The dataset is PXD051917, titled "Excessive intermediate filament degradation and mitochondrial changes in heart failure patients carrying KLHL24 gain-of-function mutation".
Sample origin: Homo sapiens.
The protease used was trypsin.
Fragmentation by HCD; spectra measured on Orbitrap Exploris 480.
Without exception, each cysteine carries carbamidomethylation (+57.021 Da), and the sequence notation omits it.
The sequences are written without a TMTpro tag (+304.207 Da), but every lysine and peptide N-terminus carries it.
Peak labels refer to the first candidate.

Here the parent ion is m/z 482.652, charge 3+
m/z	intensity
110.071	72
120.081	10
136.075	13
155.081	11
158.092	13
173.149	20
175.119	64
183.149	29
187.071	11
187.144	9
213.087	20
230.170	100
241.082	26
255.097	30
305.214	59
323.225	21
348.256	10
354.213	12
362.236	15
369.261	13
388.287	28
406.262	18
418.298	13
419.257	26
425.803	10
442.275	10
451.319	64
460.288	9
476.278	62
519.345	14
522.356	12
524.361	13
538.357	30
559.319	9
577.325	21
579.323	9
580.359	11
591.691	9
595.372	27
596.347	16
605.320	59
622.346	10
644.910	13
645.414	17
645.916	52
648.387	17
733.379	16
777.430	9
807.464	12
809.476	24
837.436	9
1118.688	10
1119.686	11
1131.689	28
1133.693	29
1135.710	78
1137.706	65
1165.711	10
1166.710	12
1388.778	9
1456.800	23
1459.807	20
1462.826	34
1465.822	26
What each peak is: 158.092 y1-NH3 | 175.119 y1 | 305.214 whole tag | 354.213 y3-NH3 | 418.298 b1 | 425.803 b2^2 | 442.275 y4 | 538.357 b5^2 | 579.323 y6-NH3 | 596.347 y6
What it could be: {"LKPGAPVR": 0.90}
Modifications: only the fixed ones
Molecular formula: C54[13C]14H118N14[15N]4O15
Matched intensity: 15%
Bonds covered: 5 of 7
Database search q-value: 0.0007